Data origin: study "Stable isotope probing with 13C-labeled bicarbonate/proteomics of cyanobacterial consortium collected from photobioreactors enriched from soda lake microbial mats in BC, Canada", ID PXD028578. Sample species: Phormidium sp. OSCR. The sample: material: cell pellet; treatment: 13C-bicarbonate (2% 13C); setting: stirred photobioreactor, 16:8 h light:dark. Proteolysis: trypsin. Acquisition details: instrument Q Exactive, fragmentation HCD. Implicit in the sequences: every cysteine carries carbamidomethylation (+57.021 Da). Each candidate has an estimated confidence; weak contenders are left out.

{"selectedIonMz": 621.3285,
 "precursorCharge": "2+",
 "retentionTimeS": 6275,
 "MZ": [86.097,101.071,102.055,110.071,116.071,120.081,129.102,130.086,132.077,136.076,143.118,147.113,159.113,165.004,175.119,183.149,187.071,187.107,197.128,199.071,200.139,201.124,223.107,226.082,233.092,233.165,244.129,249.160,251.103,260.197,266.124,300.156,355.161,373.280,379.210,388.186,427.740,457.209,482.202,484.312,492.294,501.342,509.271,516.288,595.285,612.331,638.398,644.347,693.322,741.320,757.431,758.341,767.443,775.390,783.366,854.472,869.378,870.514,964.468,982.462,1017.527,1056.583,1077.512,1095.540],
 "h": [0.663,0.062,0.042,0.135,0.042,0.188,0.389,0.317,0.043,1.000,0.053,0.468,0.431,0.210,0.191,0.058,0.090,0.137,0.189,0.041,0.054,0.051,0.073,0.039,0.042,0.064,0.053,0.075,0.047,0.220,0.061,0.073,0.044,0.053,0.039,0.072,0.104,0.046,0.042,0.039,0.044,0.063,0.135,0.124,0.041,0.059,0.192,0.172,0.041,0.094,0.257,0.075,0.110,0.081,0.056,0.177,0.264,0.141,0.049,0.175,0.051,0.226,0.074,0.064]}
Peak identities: imm(L/I) 86.097; imm(Q) 101.071; imm(E) 102.055; imm(H) 110.071; y1-H2O 129.102; y1-NH3 130.086; imm(Y) 136.076; y1 147.113; a2 197.128; internal YS-CO 223.107; internal YS-H2O 233.092; internal YS 251.103; y2 260.197; internal HQ 266.124; y3 373.280; internal HQI 379.210; b3 388.186; y7²⁺ 427.740; b4-H2O 457.209; internal SEHQ 482.202; y4-NH3 484.312; internal HQIL 492.294; y4 501.342; y8²⁺ 509.271; y5 638.398; b6 741.320; y6 767.443; y7 854.472; b7 869.378; b8 982.462; y8 1017.527; b9 1095.540
Proposed sequence: [-17.0265]-QIYSEHQILK, probability 99%
Modifications: cyclisation to pyroglutamate on the N-terminus; Calculated monoisotopic mass: 1240.6452 Da; Backbone bonds with an ion: 8 of 9; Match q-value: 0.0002